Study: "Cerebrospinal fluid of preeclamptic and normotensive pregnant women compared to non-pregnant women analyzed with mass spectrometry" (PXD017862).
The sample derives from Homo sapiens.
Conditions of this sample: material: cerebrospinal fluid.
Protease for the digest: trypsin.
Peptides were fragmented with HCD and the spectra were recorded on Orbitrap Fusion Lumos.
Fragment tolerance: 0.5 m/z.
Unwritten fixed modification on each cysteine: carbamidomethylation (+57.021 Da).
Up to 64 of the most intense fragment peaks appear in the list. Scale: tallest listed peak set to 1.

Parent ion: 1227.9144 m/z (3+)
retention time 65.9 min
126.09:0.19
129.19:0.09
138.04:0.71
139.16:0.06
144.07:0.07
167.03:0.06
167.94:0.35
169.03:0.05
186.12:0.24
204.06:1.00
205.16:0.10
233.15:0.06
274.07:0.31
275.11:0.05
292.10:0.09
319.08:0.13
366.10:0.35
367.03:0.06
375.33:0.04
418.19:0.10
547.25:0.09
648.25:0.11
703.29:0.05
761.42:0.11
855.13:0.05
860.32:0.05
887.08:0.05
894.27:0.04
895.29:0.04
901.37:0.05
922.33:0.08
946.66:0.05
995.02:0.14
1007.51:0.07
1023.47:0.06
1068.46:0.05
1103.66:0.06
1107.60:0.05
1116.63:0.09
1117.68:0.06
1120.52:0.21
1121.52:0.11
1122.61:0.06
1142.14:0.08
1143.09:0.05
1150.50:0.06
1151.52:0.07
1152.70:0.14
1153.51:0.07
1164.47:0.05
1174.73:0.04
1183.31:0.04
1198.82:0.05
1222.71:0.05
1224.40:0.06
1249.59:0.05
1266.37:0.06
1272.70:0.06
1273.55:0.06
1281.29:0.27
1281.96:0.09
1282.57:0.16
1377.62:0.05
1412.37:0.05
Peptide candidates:
1. GTVCFYGHLDVQPADRGDGWLTDPYVLTEVDGK at M+1 | probable
PTMs: only the fixed ones
Formula: C164H242N42O53S
Bond coverage: 16 of 32
From protein: Beta-Ala-His dipeptidase (CNDP1, Q96KN2)
Organism: Homo sapiens
Observed mass: 3680.721 Da (M+1 peak)
Peak assignments: 204.06 = y2, 319.08 = y3, 418.19 = y4, 547.25 = y5, 274.07 = y5 2+, 648.25 = y6, 761.42 = y7, 860.32 = y8, 1120.52 = y10, 1068.46 = y19 2+, 1152.70 = y21 2+, 1266.37 = y23 2+, 1142.14 = y30 3+, 922.33 = b8, 1150.50 = b10, 1249.59 = b11, 1377.62 = b12, 995.02 = b18 2+, 1116.63 = b20 2+, 1281.29 = b23 2+, 186.12 = y2-H2O, 1107.60 = b20-H2O 2+, 1121.52 = y10 M+1